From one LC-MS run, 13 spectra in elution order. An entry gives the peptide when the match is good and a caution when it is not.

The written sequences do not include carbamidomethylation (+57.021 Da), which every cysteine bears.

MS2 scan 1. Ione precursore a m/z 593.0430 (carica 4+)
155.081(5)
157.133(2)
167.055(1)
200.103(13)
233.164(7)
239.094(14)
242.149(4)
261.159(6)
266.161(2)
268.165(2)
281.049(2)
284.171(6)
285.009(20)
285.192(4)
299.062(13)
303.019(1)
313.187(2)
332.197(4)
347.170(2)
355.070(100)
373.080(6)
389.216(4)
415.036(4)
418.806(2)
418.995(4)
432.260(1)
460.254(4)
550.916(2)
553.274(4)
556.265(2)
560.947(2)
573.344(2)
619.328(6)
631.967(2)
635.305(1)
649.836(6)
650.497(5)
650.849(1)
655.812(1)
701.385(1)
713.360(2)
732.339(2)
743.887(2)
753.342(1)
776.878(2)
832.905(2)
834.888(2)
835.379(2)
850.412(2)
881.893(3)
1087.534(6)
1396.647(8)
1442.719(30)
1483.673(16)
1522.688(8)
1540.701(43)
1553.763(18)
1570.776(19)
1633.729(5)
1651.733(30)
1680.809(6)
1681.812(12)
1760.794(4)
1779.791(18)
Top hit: GAALFLQQGSSAQGPRT[Phospho]PTHHK (confidence 70%); alternatively GAALFLQQGSS[Phospho]AQGPRTPTHHK (confidence 20%)
These differ only in where the modification sits.
Fragment ions under the best match: y14 = 1540.701 | y15-NH3 = 1651.733 | y14-H3PO4 = 1442.719 | y15-H3PO4 = 1570.776 | y16-NH3 = 1779.791 | y13 = 1483.673 | b3 = 200.103 | y12 = 1396.647 | y14-H2O = 1522.688 | int LF-CO = 233.164 | y5 = 619.328 | y12-H3PO4++ = 649.836 | int LF = 261.159 | y2 = 284.171 | int GP = 155.081 | int ALF = 332.197 | int FLQ = 389.216 | int LQ = 242.149 | b5 = 460.254 | a4 = 285.192 | b6 = 573.344 | b4 = 313.187 | y15++ = 834.888 | y2-H2O = 266.161 | a5 = 432.260

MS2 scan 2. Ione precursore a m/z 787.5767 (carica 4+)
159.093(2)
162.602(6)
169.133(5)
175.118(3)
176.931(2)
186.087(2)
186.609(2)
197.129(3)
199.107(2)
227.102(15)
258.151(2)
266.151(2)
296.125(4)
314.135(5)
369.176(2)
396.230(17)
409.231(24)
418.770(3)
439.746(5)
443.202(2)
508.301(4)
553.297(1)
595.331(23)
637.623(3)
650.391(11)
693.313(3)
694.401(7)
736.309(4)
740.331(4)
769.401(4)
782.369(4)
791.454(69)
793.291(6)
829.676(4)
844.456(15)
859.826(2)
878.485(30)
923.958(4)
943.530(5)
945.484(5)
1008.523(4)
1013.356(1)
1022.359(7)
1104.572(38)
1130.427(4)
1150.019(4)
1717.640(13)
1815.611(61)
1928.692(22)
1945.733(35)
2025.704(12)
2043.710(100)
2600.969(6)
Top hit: ANNPDHSTHS[Phospho]DAEEDDIDPESPVSVPHR (confidence 45%); alternatively ANNPDHST[Phospho]HSDAEEDDIDPESPVSVPHR (confidence 25%); alternatively ANNPDHS[Phospho]THSDAEEDDIDPESPVSVPHR (confidence 15%)
These differ only in where the modification sits.
Protein match: Mitogen-activated protein kinase kinase kinase kinase (map4k3b, A0A6P6R991)
Fragment ions under the best match: b18 = 2043.710 | y7 = 791.454 | b16 = 1815.611 | y10 = 1104.572 | b18-H3PO4 = 1945.733 | y8 = 878.485 | y3 = 409.231 | y5 = 595.331 | b17 = 1928.692 | y7++ = 396.230 | int PE = 227.102 | b16-H3PO4 = 1717.640 | b18-H2O = 2025.704 | b18++ = 1022.359 | y6 = 694.401 | int PES = 314.135 | y8++ = 439.746 | int PV-CO = 169.133 | y4 = 508.301 | int PES-H2O = 296.125 | b7 = 736.309 | y1 = 175.118 | int PV = 197.129 | int PE-CO = 199.107 | b2 = 186.087 | b18-H2O++ = 1013.356

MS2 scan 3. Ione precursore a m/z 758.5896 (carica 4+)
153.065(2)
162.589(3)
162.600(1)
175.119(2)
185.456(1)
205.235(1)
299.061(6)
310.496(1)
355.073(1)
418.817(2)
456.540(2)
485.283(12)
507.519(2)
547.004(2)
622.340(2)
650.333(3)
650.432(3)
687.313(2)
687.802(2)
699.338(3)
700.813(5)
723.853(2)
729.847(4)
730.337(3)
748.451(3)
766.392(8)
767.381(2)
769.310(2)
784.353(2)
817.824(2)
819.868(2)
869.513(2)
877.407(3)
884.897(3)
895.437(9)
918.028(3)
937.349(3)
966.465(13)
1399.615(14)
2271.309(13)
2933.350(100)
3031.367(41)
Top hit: YRPSS[Phospho]EHHNDNFSLSTIAEGSHPNVR (confidence 20%); alternatively YRPS[Phospho]SEHHNDNFSLSTIAEGSHPNVR (confidence 20%); alternatively YRPSSEHHNDNFSLS[Phospho]TIAEGSHPNVR (confidence 15%); alternatively YRPSSEHHNDNFS[Phospho]LSTIAEGSHPNVR (confidence 15%)
These differ only in where the modification sits.
Fragment ions under the best match: y9 = 966.465 | y4 = 485.283 | y8 = 895.437 | y7 = 766.392 | b7 = 937.349 | y5 = 622.340 | y1 = 175.119

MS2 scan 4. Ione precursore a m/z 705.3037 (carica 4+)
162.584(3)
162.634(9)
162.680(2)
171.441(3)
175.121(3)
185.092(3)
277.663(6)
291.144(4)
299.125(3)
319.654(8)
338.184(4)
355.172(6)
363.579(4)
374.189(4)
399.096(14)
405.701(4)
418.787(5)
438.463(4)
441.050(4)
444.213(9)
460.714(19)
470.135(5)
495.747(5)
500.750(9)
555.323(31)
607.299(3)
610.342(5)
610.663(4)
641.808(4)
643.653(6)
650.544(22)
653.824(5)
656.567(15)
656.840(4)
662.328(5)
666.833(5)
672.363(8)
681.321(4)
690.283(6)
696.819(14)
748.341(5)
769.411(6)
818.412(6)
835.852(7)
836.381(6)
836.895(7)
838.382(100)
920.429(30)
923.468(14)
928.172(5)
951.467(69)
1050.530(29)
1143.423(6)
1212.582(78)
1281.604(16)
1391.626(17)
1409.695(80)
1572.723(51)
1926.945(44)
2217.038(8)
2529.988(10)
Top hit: ARTDHGAEIVYQS[Phospho]PDISMDGS[Phospho]PRR (confidence 95%)
Calculated monoisotopic mass: 2817.1943 Da
Fragment ions: b8 = 838.382 | y11-H3PO4 = 1212.582 | b9 = 951.467 | b10 = 1050.530 | a9 = 923.468 | b4 = 444.213 | y9-H3PO4++ = 500.750 | b6++ = 319.654 | y14-H3PO4++ = 835.852 | b7++ = 355.172 | y12-H3PO4++ = 690.283 | y5-H3PO4++ = 277.663 | b12-H2O++ = 662.328 | b5++ = 291.144 | b11++ = 607.299 | y1 = 175.121

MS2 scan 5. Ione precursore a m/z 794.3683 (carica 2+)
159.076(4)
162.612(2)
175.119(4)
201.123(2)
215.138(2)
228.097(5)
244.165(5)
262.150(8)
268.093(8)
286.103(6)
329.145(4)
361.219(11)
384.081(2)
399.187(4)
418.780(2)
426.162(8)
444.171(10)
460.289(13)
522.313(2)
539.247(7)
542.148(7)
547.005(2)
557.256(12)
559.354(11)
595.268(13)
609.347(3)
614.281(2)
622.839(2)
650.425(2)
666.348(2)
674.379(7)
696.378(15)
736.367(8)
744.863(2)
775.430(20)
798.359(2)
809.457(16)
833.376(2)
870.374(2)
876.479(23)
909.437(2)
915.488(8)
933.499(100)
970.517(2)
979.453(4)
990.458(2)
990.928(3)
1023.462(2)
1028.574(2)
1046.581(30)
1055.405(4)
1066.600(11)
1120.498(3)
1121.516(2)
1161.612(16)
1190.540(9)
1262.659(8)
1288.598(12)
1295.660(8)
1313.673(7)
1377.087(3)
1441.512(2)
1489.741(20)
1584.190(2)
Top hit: SAS[Phospho]TDLGTTDVVVSR (confidence 95%)
Calculated monoisotopic mass: 1586.7189 Da
Fragment ions: y9 = 933.499 | y10 = 1046.581 | y8 = 876.479 | y7 = 775.430 | y11 = 1161.612 | y4 = 460.289 | b6-H3PO4 = 557.256 | y3 = 361.219 | y5 = 559.354 | b5-H3PO4 = 444.171 | y9-H2O = 915.488 | y2 = 262.150 | y12 = 1262.659 | b5 = 542.148 | y6 = 674.379 | b3-H3PO4 = 228.097 | b4-H3PO4 = 329.145 | b2 = 159.076 | y1 = 175.119 | y10-H2O = 1028.574 | int S[Phospho]TD = 384.081 | b7-H3PO4 = 614.281 | y13-H3PO4++ = 666.348

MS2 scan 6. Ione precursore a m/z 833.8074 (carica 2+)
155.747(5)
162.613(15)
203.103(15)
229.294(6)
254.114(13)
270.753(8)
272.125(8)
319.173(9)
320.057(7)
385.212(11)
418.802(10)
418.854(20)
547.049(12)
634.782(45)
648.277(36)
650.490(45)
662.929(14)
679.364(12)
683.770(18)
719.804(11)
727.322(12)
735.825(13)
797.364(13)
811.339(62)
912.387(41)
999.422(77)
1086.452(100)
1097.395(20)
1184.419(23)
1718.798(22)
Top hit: TTS[Phospho]LSSTYS[Phospho]MEGSR (confidence 85%); alternatively TTS[Phospho]LSSTYSMEGS[Phospho]R (confidence 15%)
These differ only in where the modification sits.
Calculated monoisotopic mass: 1665.5994 Da
Fragment ions under the best match: y10-H3PO4 = 1086.452 | y9-H3PO4 = 999.422 | y7-H3PO4 = 811.339 | y8-H3PO4 = 912.387 | y6-H3PO4 = 648.277 | y10 = 1184.419 | y9 = 1097.395 | y12-H3PO4++ = 683.770 | b2 = 203.103 | b4-H3PO4 = 385.212 | y3 = 319.173 | b3-H3PO4 = 272.125

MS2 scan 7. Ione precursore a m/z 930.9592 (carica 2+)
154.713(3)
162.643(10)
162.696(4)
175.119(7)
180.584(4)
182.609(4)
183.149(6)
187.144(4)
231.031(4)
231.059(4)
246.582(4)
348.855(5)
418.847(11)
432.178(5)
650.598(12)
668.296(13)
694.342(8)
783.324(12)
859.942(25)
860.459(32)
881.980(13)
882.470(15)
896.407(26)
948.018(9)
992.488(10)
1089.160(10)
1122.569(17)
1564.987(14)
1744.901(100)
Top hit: KVTSS[Phospho]GVLLLDNYTDR (confidence 35%); alternatively KVTS[Phospho]SGVLLLDNYTDR (confidence 35%); alternatively KVT[Phospho]SSGVLLLDNYTDR (confidence 15%)
These differ only in where the modification sits.
Fragment ions under the best match: y7 = 896.407 | y9 = 1122.569 | y5 = 668.296 | y6 = 783.324 | y1 = 175.119

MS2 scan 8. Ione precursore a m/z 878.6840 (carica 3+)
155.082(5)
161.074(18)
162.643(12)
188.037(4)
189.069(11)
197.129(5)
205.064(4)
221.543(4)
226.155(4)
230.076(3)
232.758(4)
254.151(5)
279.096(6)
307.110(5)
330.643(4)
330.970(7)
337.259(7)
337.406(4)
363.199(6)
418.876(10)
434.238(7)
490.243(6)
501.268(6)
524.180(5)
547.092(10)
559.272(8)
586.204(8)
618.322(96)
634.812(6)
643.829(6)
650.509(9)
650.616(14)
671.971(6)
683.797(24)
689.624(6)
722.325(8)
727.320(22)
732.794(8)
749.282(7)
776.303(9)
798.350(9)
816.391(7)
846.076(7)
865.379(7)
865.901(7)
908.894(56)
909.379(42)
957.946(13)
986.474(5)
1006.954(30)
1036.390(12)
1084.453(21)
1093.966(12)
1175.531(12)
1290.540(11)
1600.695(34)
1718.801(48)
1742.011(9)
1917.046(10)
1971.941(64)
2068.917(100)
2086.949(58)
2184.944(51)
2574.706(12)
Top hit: GMYDGPVSEFSPMS[Phospho]RGGT[Phospho]PSASTR (confidence 90%)
Calculated monoisotopic mass: 2633.0329 Da
Fragment ions: y6 = 618.322 | y17-H3PO4++ = 908.894 | y21-H3PO4 = 2184.944 | y15-H3PO4 = 1600.695 | y19-H3PO4++ = 1006.954 | y13-H3PO4++ = 683.797 | y14-H3PO4++ = 727.320 | y20++ = 1084.453 | a2 = 161.074 | b2 = 189.069 | y14++ = 776.303 | y13++ = 732.794 | y4 = 434.238 | y16-H3PO4++ = 865.379 | y3 = 363.199 | int GPV = 254.151 | b5 = 524.180

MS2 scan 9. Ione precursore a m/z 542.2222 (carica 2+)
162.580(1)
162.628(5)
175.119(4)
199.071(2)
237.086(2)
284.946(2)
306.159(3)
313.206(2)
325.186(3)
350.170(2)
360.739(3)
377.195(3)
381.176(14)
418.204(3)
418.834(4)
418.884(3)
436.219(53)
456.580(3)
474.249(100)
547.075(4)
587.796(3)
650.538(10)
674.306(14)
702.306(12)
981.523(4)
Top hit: [Gln->pyro-Glu]-QSIS[Phospho]MPAMR (confidence 99%)
Calculated monoisotopic mass: 1082.4290 Da; Protein match: Tumor protein D54-like isoform X1 (LOC113041168, A0A6P6J558)
Fragment ions: y4 = 474.249 | b4-H3PO4 = 381.176 | y6-H3PO4 = 674.306 | y1 = 175.119 | y3 = 377.195 | y2 = 306.159 | b2 = 199.071

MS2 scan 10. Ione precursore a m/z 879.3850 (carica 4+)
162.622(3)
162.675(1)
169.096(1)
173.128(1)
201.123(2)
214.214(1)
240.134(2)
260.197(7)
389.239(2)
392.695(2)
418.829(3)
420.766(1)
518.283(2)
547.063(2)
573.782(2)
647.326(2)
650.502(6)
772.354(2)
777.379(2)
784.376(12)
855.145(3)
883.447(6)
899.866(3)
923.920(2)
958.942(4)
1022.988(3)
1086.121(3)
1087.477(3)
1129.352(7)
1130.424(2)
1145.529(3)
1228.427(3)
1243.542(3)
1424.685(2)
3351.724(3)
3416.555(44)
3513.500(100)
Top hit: KS[Phospho]DSEEEEDVIEKAELEEAEDFVHEEELK (confidence 45%); alternatively KSDS[Phospho]EEEEDVIEKAELEEAEDFVHEEELK (confidence 45%)
These differ only in where the modification sits.
Protein match: LOW QUALITY PROTEIN: microtubule-associated protein 1A-like (LOC113051363, A0A6P6KFF7)
Fragment ions under the best match: y6 = 784.376 | y2 = 260.197 | b9 = 1129.352 | y7 = 883.447 | y16++ = 958.942 | b10 = 1228.427 | b15++ = 899.866 | b11-H3PO4 = 1243.542 | y17++ = 1022.988 | y5 = 647.326 | y4 = 518.283 | y3 = 389.239 | y6++ = 392.695

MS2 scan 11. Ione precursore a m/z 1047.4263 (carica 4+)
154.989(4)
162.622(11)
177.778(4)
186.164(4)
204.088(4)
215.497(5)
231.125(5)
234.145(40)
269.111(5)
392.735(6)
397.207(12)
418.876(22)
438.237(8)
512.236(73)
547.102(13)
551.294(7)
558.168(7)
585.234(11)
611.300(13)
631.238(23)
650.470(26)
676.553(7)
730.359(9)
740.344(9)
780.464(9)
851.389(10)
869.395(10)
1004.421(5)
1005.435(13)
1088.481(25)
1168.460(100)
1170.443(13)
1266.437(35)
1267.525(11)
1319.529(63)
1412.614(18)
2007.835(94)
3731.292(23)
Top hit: KHLGDFFGMSNSYAECYPATMDDLAVDS[Phospho]DEEVDYSK (confidence 90%)
Calculated monoisotopic mass: 4185.6843 Da; Protein match: Protein Red (ik, A0A6P6IXY4)
Fragment ions: y10-H3PO4 = 1168.460 | b17 = 2007.835 | y4 = 512.236 | b23++ = 1319.529 | y2 = 234.145 | y10 = 1266.437 | b19++ = 1088.481 | int PATMDD = 631.238 | y5 = 611.300 | y3 = 397.207 | y11-H3PO4 = 1267.525 | y7-H2O = 851.389 | y7 = 869.395 | y6 = 740.344 | b5 = 551.294 | b17++ = 1004.421

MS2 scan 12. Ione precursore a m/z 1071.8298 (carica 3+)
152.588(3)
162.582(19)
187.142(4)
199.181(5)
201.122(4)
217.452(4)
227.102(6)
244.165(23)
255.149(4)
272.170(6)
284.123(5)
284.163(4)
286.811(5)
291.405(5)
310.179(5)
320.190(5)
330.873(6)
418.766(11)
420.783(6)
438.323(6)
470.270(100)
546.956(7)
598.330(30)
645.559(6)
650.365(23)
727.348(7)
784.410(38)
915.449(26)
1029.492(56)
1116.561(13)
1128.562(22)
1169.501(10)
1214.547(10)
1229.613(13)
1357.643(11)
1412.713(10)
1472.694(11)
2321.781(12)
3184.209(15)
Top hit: IIYPGS[Phospho]QEFVGPELMDQTVNMWQPTPR (confidence 80%); alternatively IIY[Phospho]PGSQEFVGPELMDQTVNMWQPTPR (confidence 10%)
These differ only in where the modification sits.
Protein match: Small G protein signaling modulator 1 (sgsm1b, A0A6P6Q9U4)
Fragment ions under the best match: y4 = 470.270 | y8 = 1029.492 | y6 = 784.410 | y5 = 598.330 | y7 = 915.449 | y9 = 1128.562 | y10 = 1229.613 | b10-H3PO4 = 1116.561 | y12 = 1472.694 | b10 = 1214.547 | y2 = 272.170 | int PE = 227.102 | a2 = 199.181 | int GPE = 284.123 | int TV = 201.122

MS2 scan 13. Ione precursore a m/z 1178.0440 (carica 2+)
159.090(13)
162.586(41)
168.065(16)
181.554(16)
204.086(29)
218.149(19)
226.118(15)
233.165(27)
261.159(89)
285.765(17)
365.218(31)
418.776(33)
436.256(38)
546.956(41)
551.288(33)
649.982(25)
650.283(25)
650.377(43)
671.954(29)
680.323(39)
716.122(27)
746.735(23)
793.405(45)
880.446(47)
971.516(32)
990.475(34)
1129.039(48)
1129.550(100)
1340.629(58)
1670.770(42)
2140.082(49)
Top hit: LFVGGLSFDTT[Phospho]EQSLEDAFAK (confidence 40%); alternatively LFVGGLSFDT[Phospho]TEQSLEDAFAK (confidence 30%); alternatively LFVGGLS[Phospho]FDTTEQSLEDAFAK (confidence 15%)
These differ only in where the modification sits.
Fragment ions under the best match: p-H3PO4++ M+1 = 1129.550 | b2 = 261.159 | p-H3PO4++ = 1129.039 | y8 = 880.446 | y7 = 793.405 | y15-H3PO4 = 1670.770 | y6 = 680.323 | y4 = 436.256 | y9-H2O = 990.475 | y5 = 551.288 | y3 = 365.218 | a2 = 233.165 | y2 = 218.149

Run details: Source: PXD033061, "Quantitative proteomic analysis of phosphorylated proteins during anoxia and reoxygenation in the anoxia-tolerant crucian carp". organism=Carassius carassius. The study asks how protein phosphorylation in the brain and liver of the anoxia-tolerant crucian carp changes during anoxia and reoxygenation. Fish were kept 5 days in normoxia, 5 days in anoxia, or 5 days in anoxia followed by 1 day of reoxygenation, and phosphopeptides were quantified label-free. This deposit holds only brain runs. Conditions of this sample: material: brain; extract: phosphopeptides (TiO2 enrichment). The proteins underwent trypsin digestion. Instrument | Q Exactive.